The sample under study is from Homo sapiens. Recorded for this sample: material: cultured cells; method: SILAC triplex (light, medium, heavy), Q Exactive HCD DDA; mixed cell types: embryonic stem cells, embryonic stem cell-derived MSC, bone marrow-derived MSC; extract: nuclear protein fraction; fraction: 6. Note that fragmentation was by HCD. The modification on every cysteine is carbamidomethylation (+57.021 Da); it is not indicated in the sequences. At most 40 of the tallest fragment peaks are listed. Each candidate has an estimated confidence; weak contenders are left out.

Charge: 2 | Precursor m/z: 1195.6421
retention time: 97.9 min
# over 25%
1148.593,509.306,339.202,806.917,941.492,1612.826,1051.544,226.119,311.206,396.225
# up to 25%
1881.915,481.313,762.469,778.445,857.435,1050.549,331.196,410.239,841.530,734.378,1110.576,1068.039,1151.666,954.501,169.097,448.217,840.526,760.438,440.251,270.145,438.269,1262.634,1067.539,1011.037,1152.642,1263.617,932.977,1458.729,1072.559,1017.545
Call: VAPAGIPATPGPVNPPPPEVSNPSK
Confidence: 90%
Calculated monoisotopic mass: 2389.2642 Da
Matched intensity: 72%
Species: Homo sapiens
Measured neutral mass: 2389.270 Da
Order taken from the database: V1-A2, P3-A4, P7-T9, P10-V13, P18-N22, P23-K25
Ion assignments: 331.20: y3 +PSK | 857.44: y8 | 1051.54: y10 +PP | 1148.59: y11 +P | 1262.63: y12 +N | 1612.83: y16 | 806.92: y16++ | 941.49: y19++ +PAT | 1110.58: y23++ | 339.20: b4 | 396.23: b5 +G | 509.31: b6 +I | 778.45: b9 +PAT | 932.98: y19-NH3++ | 1017.55: y21-H2O++ | 760.44: b9-H2O | 311.21: a4 | 481.31: a6 | 169.10: internal-AP | 226.12: internal-PAG | 270.15: internal-PAT